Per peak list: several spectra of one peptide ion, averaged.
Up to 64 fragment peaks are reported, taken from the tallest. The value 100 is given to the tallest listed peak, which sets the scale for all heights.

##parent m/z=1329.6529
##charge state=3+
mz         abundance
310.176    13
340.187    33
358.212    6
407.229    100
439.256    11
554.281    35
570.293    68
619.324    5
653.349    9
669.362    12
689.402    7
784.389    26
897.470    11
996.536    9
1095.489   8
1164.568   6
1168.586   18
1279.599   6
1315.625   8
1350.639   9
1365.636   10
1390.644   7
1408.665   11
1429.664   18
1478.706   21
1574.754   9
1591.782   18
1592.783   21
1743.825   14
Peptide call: IAPIFFNTMEDAGALPIEVDVSNLNM(+15.99)GDVIDVYPYK, probability 99%
Chemical formula: C181H276N40O57S2
Theoretical neutral mass: 3985.9369 Da
Explained intensity: 94%
Backbone bonds with an ion: 17 of 35
Matched peaks:
m/z 310.18: y(2)
m/z 340.19: int PIE
m/z 358.21: int PIF
m/z 407.23: y(3)
m/z 439.26: int PIEV
m/z 554.28: int PIEVD
m/z 570.29: y(4)
m/z 619.32: int PIFFN
m/z 653.35: int PIEVDV
m/z 669.36: y(5)
m/z 689.40: b(6)
m/z 784.39: y(6)
m/z 897.47: y(7)
m/z 996.54: y(8)
m/z 1164.57: b(10)
m/z 1168.59: y(10)
m/z 1279.60: b(11)
m/z 1315.63: y(11)
m/z 1350.64: b(12)
m/z 1390.64: b(13)-17
m/z 1429.66: y(12)
m/z 1478.71: b(14)
m/z 1574.75: b(15)-17
m/z 1591.78: b(15)
m/z 1592.78: y(14)-64
m/z 1743.83: y(15)

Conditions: The material is from Escherichia coli. The technique used to fragment the peptides was HCD.